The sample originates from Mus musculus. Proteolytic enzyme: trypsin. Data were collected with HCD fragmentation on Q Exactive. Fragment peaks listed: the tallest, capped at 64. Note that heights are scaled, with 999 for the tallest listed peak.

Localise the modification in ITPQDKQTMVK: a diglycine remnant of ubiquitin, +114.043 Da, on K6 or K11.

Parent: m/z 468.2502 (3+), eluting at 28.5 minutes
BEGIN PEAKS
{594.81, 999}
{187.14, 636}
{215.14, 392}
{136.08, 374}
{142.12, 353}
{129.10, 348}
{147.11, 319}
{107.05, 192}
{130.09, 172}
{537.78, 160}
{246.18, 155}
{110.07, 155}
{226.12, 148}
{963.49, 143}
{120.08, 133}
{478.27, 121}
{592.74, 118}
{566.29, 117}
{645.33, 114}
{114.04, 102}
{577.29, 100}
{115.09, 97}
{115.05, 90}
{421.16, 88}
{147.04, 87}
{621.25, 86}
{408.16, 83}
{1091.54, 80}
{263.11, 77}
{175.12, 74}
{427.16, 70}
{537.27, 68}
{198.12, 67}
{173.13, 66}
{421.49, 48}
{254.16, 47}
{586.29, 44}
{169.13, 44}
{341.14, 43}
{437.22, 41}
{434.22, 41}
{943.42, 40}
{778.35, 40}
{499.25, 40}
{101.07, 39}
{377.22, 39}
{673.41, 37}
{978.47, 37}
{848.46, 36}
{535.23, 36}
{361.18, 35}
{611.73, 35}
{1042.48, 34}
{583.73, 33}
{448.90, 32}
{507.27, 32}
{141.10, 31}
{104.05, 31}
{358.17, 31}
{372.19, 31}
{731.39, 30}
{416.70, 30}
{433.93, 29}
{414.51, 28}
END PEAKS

K6, not K11, is consistent with y1 at 147.11, y2 at 246.18 and y4 at 478.27. The modification is placed on K6, which gives ITPQDK[GG]QTMVK.

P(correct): 99%
Peak annotations:
101.07: immonium Q
104.05: immonium M
129.10: y1-H2O
130.09: y1-NH3
147.11: y1
187.14: a2
198.12: PQ-CO internal
215.14: b2
226.12: PQ internal
246.18: y2
341.14: PQD internal
358.17: DK[GG] internal
377.22: y3
478.27: y4
586.29: y9-NH3++
594.81: y9++
645.33: y10++
848.46: y6
963.49: y7